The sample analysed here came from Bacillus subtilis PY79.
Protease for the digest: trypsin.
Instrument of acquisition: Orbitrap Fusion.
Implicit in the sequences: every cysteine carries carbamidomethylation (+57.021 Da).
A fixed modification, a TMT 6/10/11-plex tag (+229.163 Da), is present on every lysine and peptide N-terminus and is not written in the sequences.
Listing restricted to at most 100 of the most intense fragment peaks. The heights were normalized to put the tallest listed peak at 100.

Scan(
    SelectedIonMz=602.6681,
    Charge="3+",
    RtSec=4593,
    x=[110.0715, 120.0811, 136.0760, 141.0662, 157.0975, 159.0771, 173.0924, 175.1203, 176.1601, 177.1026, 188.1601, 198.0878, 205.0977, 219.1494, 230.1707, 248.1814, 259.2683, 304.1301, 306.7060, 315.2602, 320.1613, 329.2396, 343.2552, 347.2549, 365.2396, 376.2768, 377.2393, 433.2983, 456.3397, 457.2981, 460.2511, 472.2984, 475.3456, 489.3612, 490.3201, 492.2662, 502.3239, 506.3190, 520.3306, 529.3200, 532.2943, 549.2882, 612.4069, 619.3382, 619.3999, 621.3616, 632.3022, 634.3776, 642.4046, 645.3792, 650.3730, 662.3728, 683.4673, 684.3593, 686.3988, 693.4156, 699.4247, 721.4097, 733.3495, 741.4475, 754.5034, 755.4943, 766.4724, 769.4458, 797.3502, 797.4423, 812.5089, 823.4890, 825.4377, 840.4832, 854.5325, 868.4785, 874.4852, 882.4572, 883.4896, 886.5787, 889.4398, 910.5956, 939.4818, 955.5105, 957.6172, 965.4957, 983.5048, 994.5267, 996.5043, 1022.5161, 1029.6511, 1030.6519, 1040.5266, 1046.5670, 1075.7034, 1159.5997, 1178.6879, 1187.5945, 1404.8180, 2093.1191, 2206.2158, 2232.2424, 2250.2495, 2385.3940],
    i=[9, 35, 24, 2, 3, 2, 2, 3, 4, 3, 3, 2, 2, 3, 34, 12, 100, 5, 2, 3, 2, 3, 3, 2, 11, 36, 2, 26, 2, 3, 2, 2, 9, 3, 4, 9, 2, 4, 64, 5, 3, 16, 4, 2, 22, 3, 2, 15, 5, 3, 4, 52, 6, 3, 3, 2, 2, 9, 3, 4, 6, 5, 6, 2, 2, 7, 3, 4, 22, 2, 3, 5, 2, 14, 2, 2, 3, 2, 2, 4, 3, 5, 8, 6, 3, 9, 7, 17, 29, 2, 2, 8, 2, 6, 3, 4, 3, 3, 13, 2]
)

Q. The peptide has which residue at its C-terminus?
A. Lysine, K.

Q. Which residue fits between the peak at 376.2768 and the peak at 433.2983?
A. The distance between the peaks is 57.0215, which fits the residue mass of glycine (G), 57.0215.

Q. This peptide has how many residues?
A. The peptide has 13 residues.

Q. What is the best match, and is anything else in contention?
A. FN(deam)GLYGTGFVSGK (prob. 99%)

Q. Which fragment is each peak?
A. y1 +K at 376.2768, y2 +G at 433.2983, y3 +S at 520.3306, y4 +V at 619.3999, y5 +F at 766.4724, y6 +G at 823.4890, b1 +F at 377.2393, b2 +N(deam) at 492.2662, b3 +G at 549.2882, b4 +L at 662.3728, b5 +Y at 825.4377, b6 +G at 882.4572, b7 +T at 983.5048, b8 +G at 1040.5266, b9 +F at 1187.5945, y3-H2O at 502.3239, b7-H2O at 965.4957, b8-H2O at 1022.5161, a4 at 634.3776, a5 at 797.4423, a7 at 955.5105, a9 at 1159.5997, int GT-H2O at 141.0662, int GT at 159.0771, int GF-CO at 177.1026, int GF at 205.0977, immonium F at 120.0811, immonium Y at 136.0760, tag ion at 230.1707

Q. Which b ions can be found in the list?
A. b1, b2, b3, b4, b5, b6, b7, b8 and b9.

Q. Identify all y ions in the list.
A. y1, y2, y3, y4, y5 and y6.